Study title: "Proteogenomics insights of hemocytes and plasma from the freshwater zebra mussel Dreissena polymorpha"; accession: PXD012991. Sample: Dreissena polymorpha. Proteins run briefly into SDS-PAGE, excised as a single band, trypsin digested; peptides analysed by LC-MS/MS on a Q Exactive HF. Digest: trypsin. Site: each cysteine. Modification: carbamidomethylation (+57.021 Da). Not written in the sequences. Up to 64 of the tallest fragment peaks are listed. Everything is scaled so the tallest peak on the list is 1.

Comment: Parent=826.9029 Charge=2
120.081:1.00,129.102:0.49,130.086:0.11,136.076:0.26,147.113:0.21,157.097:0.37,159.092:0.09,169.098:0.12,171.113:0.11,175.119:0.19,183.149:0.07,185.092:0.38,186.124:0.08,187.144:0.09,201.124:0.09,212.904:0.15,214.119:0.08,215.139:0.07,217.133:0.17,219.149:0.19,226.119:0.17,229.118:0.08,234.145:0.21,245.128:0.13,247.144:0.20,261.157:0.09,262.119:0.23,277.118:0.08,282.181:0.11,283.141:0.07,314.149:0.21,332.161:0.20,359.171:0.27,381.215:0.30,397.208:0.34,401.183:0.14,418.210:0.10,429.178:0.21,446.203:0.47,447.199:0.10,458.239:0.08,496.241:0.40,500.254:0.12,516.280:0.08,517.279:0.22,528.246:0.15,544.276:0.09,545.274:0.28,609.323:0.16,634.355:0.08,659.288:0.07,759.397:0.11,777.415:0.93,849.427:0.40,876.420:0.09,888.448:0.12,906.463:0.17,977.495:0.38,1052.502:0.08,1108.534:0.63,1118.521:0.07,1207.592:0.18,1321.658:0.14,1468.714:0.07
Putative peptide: SPFNVMAEPAIDFSK
Est. probability: 0.99
Lower-ranked matches: none found
Theoretical neutral mass: 1651.7916 Da
Bonds covered: 12 of 14
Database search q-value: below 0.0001
Source protein: Uncharacterized protein (DPMN_118122, A0A9D4JN80)
Taxon: Dreissena polymorpha
Order not shown by the fragments: S1-P2, P9-A10
Peak assignments: 120.08 is imm. F, 777.42 is y7, 1108.53 is y10, 129.10 is y1-H2O, 446.20 is b4, 496.24 is y4, 185.09 is b2, 977.50 is y9, 157.10 is a2, 397.21 is int(PAID), 381.22 is y3, 545.27 is b5, 359.17 is int(PFN), 262.12 is int(FN), 517.28 is a5, 314.15 is b3-H2O, 147.11 is y1, 234.15 is y2, 429.18 is b4-NH3, 332.16 is b3, 1207.59 is y11, 906.46 is y8, 217.13 is int(PF-CO), 609.32 is y5, 528.25 is b5-NH3, 1321.66 is y12, 245.13 is int(PF), 888.45 is y8-H2O, 169.10 is int(PA), 759.40 is y7-H2O, 130.09 is y1-NH3, 282.18 is int(PAI), 418.21 is a4, 201.12 is int(ID-CO), 544.28 is int(PAIDF), 186.12 is int(NV-CO), 229.12 is int(ID), 458.24 is int(PFNV), 214.12 is int(NV), 1468.71 is y13, 659.29 is b6-NH3